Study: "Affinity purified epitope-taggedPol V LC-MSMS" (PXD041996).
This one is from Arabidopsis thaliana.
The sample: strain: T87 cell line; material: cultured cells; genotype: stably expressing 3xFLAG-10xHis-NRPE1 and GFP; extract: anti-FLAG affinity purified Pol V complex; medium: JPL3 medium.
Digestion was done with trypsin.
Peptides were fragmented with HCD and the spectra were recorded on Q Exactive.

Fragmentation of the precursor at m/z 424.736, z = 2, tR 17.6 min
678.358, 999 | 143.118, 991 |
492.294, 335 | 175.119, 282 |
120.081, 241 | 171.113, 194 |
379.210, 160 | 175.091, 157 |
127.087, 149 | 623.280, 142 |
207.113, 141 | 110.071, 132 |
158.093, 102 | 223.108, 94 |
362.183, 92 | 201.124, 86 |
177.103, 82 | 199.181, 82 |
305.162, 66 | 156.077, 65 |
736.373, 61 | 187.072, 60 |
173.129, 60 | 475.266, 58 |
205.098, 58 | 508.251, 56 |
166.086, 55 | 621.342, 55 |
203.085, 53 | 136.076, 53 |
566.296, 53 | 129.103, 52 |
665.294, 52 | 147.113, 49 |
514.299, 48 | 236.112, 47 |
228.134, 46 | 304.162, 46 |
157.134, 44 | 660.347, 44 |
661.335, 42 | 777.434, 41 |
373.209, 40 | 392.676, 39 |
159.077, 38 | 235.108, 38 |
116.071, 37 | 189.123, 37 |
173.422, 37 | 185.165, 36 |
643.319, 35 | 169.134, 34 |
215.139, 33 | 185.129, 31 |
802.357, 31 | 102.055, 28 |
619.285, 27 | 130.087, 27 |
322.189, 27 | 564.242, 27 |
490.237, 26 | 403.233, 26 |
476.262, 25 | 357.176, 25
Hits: {"AVGELGFR": 0.99}
Modified residues: none
Elemental formula: C38H61N11O11
Calculated monoisotopic mass: 847.4552 Da
Cleavages seen: 7 of 7
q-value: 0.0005
Order taken from the database: none
Peak identities: 175.119 y1, 322.189 y2, 379.210 y3, 492.294 y4, 621.342 y5, 678.358 y6, 777.434 y7, 171.113 b2, 228.134 b3, 357.176 b4, 158.093 y1-NH3, 305.162 y2-NH3, 362.183 y3-NH3, 475.266 y4-NH3, 660.347 y6-H2O, 661.335 y6-NH3, 143.118 a2, 159.077 int. GE-CO, 177.103 int. GF-CO, 187.072 int. GE, 205.098 int. GF, 102.055 imm E, 120.081 imm F